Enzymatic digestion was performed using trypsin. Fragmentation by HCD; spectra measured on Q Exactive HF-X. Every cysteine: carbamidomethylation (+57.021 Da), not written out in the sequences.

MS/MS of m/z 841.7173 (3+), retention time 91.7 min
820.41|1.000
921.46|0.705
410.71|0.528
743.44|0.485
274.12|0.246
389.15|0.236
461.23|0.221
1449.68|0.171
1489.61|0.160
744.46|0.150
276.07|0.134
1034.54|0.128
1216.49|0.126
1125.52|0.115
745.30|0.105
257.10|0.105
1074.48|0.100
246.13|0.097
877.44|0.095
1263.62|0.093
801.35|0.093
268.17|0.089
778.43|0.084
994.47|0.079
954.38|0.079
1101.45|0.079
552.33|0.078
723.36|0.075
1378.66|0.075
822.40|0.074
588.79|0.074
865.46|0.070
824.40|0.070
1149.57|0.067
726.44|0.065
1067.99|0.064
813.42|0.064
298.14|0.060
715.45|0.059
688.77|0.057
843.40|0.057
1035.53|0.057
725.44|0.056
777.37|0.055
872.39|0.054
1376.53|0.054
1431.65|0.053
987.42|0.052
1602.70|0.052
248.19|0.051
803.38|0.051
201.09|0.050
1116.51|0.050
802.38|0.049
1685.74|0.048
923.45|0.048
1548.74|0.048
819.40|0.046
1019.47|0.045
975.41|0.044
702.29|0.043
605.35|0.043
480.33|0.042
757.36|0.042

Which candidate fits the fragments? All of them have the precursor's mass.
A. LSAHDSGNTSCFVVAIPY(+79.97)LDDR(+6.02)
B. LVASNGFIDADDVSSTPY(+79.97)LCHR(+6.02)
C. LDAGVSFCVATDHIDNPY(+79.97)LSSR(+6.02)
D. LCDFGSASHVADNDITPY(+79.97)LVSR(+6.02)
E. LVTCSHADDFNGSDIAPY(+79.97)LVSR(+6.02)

D

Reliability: confident
Marked peaks:
820.41  y6
921.46  y7
410.71  y6++
274.12  b2
389.15  b3
461.23  y7++
1449.68  y12
1489.61  b14
276.07  internal CD
1034.54  y8
1125.52  y20++
745.30  b14++
1074.48  b10
246.13  a2
1263.62  y10
268.17  y2
994.47  y18++
723.36  y5
1378.66  y11
1149.57  y9
1067.99  y19++
843.40  y14++
1431.65  y12-H2O
1602.70  b15
803.38  y6-NH3
1116.51  y20-H2O++
802.38  y6-H2O
1685.74  b16-H2O
1548.74  y13
975.41  b9
480.33  y4